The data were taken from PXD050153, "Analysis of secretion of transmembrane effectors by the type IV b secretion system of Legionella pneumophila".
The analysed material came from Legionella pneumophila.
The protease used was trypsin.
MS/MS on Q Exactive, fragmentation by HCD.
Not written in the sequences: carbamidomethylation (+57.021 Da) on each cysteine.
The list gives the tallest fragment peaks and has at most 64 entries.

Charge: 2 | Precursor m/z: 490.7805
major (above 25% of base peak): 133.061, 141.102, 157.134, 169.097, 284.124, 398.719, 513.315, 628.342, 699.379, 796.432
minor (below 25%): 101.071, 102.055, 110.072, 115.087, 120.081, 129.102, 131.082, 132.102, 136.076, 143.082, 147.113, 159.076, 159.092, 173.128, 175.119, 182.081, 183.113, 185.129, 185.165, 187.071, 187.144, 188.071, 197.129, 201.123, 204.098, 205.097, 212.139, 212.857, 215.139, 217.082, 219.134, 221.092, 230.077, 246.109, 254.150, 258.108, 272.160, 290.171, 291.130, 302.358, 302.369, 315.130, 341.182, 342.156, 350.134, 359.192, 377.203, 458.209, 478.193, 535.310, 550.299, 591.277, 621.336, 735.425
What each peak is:
y1+ +R: 175.119
y4+ +PIQ: 513.315
y5+ +D: 628.342
y6+ +A: 699.379
y7+ +P: 796.432
y7++: 398.719
b2+ +AL: 185.129
a2+: 157.134
internal PAD: 284.124
immonium Q: 101.071
Best hit: ALPADPIQR (confidence 99%)
Chemical formula: C43H73N13O13
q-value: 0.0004
Measured neutral mass: 979.546 Da
Peptide ends: one end was not made by the enzyme